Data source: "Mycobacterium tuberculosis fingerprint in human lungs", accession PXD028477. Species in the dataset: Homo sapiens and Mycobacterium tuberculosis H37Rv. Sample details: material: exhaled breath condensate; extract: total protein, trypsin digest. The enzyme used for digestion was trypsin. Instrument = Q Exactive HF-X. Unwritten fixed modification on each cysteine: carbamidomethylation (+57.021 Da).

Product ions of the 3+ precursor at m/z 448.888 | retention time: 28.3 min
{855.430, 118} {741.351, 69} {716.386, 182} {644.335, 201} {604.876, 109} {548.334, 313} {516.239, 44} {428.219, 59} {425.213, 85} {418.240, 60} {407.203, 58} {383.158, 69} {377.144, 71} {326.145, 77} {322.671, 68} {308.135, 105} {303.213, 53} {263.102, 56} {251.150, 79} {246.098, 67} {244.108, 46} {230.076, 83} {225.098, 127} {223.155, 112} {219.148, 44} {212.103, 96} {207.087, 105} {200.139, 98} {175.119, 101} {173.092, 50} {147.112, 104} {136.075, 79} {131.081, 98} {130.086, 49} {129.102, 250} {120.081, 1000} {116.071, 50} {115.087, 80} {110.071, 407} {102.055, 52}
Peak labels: 102.055 is imm E; 120.081 is imm F; 129.102 is y1-H2O; 130.086 is y1-NH3; 147.112 is y1; 263.102 is b2; 303.213 is y2; 322.671 is y5++; 377.144 is b3; 418.240 is y3; 428.219 is y7++; 644.335 is y5; 741.351 is y6-NH3; 855.430 is y7
Best match: FDNLPNPEDRK, probability 0.99
Bond coverage: 7 of 10; Protein: Serotransferrin (TF, Q29443); Residues: 234-244; Residues the ladder does not order: F1-D2, P5-N6, P7-E8